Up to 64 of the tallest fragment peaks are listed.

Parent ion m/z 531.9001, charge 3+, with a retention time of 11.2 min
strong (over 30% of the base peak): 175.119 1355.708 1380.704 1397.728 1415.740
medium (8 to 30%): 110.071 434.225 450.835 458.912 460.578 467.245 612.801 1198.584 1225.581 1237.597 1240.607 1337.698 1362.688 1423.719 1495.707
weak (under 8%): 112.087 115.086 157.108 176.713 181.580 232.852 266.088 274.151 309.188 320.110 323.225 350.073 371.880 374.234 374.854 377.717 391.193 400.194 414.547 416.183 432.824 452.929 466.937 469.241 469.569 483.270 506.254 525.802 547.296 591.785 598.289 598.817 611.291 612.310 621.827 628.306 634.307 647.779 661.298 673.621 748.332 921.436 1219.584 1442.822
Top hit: [TMTpro]-S[Phospho]RS[Phospho]HDRSER (prob. 90%)
PTMs: a TMTpro tag on the N-terminus, phosphorylation on S1 and phosphorylation on S3; Formula: C50[13C]7H99N21[15N]2O26P2; Calculated mass: 1592.6782 Da; Precursor error: +0.1 ppm; Share of listed intensity explained: 14%; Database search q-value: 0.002; Taxon: Mus musculus; Measured neutral mass: 1592.678 Da; Residues whose order the peaks leave open: S1-S3, H4-D5, S7-E8
Identified fragments: y1 = 175.119, y3 = 391.193, y4 = 547.296, y4²⁺ = 274.151, y6²⁺ = 400.194, y1-H2O = 157.108, b2-NH3 = 611.291, b8-H3PO4²⁺ = 661.298, immonium H = 110.071, immonium R-NH3 = 112.087

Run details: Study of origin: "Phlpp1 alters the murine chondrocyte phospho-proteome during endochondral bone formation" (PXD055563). The analysed material came from Mus musculus. The sample: material: chondrocytes; extract: phosphopeptide enriched (Fe-NTA); fraction: 08. Digestion was done with trypsin. Instrument of acquisition: Orbitrap Fusion Lumos.